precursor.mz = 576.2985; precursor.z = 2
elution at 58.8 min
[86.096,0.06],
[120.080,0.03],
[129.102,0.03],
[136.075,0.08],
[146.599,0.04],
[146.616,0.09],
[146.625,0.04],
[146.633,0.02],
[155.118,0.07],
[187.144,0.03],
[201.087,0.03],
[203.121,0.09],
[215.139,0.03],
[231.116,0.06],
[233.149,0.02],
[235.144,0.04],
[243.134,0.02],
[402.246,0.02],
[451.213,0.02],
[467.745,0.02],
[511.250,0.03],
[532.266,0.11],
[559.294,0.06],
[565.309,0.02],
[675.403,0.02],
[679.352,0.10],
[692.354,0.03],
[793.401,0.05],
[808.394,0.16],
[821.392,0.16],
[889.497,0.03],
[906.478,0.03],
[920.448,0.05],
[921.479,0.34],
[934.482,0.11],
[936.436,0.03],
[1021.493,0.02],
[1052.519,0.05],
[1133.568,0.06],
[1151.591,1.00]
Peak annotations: 402.246 [y(3) +RNL]; 565.309 [y(4) +Y]; 679.352 [y(5) +N]; 808.394 [y(6) +E]; 921.479 [y(7) +L]; 1052.519 [y(8) +M]; 231.116 [b(2) +VM]; 203.121 [a(2)]; 1151.591 [precursor]; 86.096 [Imm-L/I]; 136.075 [Imm-Y]
Possible identities:
- VMLENYRNL (secure, 99%)
PTMs: none; Molecular formula: C50H82N14O15S; Precursor error: +1.7 ppm; Matched intensity: 60%; Bond coverage: 6 of 8; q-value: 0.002; Measured neutral mass: 1150.582 Da; Order not fixed by the main ion series: R7-L9

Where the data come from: The specimen is from Homo sapiens. Experimental condition: run type: fraction series; strain: SK-N-MC expressing HLA-A*02:01; material: cells; health: Ewing sarcoma; treatment: untreated; extract: HLA class I peptides (bb7.2 immunoprecipitation); fraction: 10. Undigested sample; no protease applied. MS used: Orbitrap Fusion.